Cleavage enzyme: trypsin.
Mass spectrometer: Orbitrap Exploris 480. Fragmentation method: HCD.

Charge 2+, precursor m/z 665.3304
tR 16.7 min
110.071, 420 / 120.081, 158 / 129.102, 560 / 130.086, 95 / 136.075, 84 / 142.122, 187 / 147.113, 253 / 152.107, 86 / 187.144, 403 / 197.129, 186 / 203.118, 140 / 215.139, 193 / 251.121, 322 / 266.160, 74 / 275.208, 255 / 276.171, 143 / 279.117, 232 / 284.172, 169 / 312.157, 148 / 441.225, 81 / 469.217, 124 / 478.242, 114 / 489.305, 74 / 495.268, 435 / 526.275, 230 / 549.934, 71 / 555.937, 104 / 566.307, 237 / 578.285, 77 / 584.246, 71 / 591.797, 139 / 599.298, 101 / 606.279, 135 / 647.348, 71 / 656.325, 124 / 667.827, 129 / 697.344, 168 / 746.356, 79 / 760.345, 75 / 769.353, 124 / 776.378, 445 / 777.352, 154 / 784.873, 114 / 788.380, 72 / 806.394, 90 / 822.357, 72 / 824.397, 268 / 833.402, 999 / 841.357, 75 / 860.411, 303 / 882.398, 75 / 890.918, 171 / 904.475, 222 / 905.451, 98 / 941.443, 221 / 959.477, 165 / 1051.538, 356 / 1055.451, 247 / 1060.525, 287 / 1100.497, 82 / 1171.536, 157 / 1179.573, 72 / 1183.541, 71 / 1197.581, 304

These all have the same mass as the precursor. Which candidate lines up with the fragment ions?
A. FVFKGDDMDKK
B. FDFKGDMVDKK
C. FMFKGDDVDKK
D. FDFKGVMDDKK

The peptide is FMFKGDDVDKK (C). Ion matches (b and y): 5 for A, 7 for B, 12 for C and 5 for D.

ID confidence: 99%
What each peak is: imm F (120.081), y1-H2O (129.102), y1-NH3 (130.086), y1 (147.113), a2 (251.121), y2 (275.208), b2 (279.117), y4 (489.305), y9++ (526.275), y10++ (591.797), precursor-H2O++ (656.325), y7 (776.378), b7 (841.357), y8 (904.475), y9 (1051.538), b9 (1055.451), b10 (1183.541)
Probable second peptide in the scan: LTDPSFHHTVYMAPNHK [z=3] - b2 (215.139), y2 (284.172), y4 (495.268), y5 (566.307), y6 (697.344), y7 (860.411), y8 (959.477), y9 (1060.525), y10 (1197.581)